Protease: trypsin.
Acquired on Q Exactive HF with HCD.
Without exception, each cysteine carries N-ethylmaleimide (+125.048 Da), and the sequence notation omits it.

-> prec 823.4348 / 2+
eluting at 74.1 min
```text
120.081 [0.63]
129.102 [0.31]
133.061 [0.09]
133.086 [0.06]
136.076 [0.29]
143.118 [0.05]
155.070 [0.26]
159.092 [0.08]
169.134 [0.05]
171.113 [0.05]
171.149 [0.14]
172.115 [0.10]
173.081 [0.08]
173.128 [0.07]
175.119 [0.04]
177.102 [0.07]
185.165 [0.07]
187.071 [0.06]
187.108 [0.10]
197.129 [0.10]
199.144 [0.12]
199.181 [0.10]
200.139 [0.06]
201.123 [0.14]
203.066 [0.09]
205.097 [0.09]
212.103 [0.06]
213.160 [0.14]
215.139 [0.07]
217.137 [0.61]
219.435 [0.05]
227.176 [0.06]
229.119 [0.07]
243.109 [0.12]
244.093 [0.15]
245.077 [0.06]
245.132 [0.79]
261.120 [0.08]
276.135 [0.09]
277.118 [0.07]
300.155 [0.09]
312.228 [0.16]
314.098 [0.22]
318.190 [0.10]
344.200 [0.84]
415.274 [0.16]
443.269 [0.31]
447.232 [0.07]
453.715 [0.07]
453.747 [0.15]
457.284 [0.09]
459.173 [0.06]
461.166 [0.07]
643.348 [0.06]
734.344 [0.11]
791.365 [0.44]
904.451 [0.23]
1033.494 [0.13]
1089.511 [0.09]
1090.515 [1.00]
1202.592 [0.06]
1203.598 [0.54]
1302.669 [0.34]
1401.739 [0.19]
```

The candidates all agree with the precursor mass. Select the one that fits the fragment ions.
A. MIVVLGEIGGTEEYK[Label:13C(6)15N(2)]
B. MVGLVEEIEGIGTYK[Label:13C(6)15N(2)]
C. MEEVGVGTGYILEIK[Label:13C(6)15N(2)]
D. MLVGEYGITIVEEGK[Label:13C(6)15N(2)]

A (MIVVLGEIGGTEEYK[Label:13C(6)15N(2)]). The number of matched b and y ions is 13 for A, 1 for B, 0 for C and 4 for D.

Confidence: firm
Interpreted peaks: 136.08: immonium Y, 143.12: internal LG-CO, 171.11: internal LG, 171.15: internal VV-CO, 185.17: internal IV-CO, 187.07: internal GE, 199.14: internal VV, 213.16: internal IV, 217.14: a2, 245.13: b2, 300.16: internal LGE, 312.23: internal IVV, 318.19: y2, 344.20: b3, 415.27: a4, 443.27: b4, 447.23: y3, 734.34: y6, 791.37: y7, 904.45: y8, 1033.49: y9, 1090.52: y10, 1203.60: y11, 1302.67: y12, 1401.74: y13